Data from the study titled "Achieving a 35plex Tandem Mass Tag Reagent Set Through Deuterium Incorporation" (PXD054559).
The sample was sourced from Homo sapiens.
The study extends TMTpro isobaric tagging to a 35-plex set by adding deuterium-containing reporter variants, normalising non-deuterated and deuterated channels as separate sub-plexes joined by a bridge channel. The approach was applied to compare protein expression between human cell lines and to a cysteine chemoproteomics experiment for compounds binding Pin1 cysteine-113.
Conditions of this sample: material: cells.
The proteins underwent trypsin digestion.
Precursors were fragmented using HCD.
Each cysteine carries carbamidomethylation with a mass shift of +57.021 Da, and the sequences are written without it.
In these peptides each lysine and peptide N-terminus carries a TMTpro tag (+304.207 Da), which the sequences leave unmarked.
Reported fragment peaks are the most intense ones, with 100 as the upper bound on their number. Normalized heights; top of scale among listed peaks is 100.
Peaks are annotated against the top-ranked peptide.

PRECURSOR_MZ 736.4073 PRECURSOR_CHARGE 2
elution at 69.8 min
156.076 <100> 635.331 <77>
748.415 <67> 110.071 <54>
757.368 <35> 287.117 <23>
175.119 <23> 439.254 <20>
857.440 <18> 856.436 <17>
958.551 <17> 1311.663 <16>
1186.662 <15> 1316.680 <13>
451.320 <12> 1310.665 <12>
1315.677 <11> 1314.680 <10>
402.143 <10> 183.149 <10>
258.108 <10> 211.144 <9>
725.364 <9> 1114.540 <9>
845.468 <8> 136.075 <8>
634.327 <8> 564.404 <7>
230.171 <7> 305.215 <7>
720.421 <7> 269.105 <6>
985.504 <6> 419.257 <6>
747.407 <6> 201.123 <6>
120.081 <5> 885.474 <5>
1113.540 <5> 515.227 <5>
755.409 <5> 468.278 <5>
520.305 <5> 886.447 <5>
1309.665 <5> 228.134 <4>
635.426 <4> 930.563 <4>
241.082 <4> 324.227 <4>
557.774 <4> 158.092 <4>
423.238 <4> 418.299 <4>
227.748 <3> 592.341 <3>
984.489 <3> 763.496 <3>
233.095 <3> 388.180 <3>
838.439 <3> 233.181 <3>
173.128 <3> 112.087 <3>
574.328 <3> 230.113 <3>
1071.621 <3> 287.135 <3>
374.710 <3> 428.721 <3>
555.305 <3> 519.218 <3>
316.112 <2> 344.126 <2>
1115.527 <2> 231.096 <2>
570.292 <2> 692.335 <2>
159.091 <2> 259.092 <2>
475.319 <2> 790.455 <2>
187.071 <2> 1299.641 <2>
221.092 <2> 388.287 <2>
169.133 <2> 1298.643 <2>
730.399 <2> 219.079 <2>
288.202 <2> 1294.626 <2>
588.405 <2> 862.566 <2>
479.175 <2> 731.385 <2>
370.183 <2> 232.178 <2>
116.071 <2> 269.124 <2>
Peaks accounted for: y1 (175.12) | y2 (288.20) | b3 (592.34) | b4 (755.41) | b5 (886.45) | b6 (985.50) | y1-NH3 (158.09) | b3-H2O (574.33) | immonium R-NH3 (112.09) | immonium Y (136.08) | intact tag (305.22)
Call: GMVYMVQALR
Certainty: probable
Not ruled out: none found
Modifications: only the fixed ones
Elemental formula: C59[13C]7H111N15[15N]2O16S2
Calculated mass: 1470.8012 Da
Explained intensity: 8%
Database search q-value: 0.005
From protein: Glucose-fructose oxidoreductase domain-containing protein 2 (GFOD2, Q3B7J2)
Organism: Homo sapiens
Precursor neutral mass: 1470.800 Da